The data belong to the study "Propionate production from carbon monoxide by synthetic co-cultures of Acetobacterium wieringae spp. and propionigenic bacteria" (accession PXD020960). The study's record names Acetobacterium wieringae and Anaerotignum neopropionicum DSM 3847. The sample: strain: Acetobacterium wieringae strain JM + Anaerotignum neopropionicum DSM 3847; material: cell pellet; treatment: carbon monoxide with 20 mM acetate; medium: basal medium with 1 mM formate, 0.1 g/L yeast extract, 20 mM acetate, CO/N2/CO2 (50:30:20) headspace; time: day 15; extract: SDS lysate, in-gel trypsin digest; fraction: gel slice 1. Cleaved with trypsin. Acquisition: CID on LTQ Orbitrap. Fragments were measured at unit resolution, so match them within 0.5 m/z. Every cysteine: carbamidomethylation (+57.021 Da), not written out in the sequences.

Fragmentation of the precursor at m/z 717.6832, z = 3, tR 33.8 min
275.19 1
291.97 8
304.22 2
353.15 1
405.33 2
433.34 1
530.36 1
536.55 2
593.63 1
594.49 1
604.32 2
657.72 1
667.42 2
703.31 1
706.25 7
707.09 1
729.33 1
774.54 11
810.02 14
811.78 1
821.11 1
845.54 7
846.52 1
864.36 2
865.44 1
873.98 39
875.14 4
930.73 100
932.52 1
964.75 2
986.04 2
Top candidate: YQLGAAVDFDNIDKAPEER (high)
Error: -0.1 ppm
Bonds covered: 6 of 18
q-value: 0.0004
Precursor neutral mass: 2150.028 Da
Annotation:
mz,ion
667.42,y11²⁺
774.54,y13²⁺
810.02,y14²⁺
845.54,y15²⁺
873.98,y16²⁺
930.73,y17²⁺
291.97,b2
405.33,b3